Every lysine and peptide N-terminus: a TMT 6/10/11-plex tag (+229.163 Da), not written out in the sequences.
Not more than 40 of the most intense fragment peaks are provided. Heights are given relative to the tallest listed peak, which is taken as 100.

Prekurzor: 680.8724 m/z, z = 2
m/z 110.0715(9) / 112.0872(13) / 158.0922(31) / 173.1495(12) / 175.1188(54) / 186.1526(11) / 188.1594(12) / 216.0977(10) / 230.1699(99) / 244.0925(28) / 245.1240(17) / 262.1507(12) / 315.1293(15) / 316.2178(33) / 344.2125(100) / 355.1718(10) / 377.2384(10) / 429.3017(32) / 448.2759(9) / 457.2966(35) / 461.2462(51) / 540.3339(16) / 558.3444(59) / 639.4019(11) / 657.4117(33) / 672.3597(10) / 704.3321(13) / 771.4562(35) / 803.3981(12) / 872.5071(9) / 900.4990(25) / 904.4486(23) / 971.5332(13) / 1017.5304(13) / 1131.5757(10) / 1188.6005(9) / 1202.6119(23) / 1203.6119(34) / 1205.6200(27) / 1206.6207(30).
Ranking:
  NITVNEAQSR, probability 99%
PTMs: only the fixed ones | Molecular formula: C53[13C]4H98N17[15N]O20 | Intensity explained: 80% | Bonds covered: 9 of 9 | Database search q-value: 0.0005 | Order taken from the database: none
Fragment ions: 112.0872 immonium R-NH3, 158.0922 y1-NH3, 175.1188 y1, 216.0977 int QS, 230.1699 cleaved tag, 244.0925 int NE, 245.1240 y2-NH3, 262.1507 y2, 315.1293 int NEA, 316.2178 a1, 344.2125 b1, 429.3017 a2, 457.2966 b2, 461.2462 y4, 540.3339 b3-H2O, 558.3444 b3, 639.4019 b4-H2O, 657.4117 b4, 672.3597 parent-NH3^2, 704.3321 y6, 771.4562 b5, 803.3981 y7, 872.5071 a6, 900.4990 b6, 904.4486 y8, 971.5332 b7, 1017.5304 y9

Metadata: The sample is from Lathyrus oleraceus subsp. oleraceus. Sample conditions: material: seed protein isolate. The proteins underwent trypsin digestion. MS2 spectra: HCD, acquired on Q Exactive.